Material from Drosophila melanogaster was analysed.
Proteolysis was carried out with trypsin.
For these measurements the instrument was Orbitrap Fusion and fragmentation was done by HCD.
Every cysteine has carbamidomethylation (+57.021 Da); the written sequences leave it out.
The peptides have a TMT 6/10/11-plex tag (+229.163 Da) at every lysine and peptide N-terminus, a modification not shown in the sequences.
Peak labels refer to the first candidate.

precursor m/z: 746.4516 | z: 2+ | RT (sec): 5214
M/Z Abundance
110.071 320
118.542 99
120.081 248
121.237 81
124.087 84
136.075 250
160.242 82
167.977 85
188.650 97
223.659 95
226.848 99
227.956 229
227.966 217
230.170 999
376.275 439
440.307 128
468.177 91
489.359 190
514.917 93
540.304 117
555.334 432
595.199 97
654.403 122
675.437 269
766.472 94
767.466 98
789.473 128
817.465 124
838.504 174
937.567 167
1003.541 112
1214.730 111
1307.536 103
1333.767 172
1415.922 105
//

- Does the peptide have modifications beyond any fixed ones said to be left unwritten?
  No reportable modification.

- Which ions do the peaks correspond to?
  376.275 y1 | 489.359 y2 | 675.437 y3 | 838.504 y4 | 937.567 y5 | 440.307 b2 | 555.334 b3 | 654.403 b4 | 817.465 b5 | 1003.541 b6 | 789.473 a5 | 136.075 imm. Y | 230.170 intact tag

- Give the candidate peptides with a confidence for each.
    PLDVYWLK 0.99

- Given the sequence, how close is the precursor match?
  Error -1.1 ppm vs. calculated m/z 746.4524.

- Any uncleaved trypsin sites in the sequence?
  Count: 0.

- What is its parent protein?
  Titin (sls, Q9I7U4), residues 4525 to 4532; number of other genes with the same peptide: 1.

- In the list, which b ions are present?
  b2, b3, b4, b5 and b6.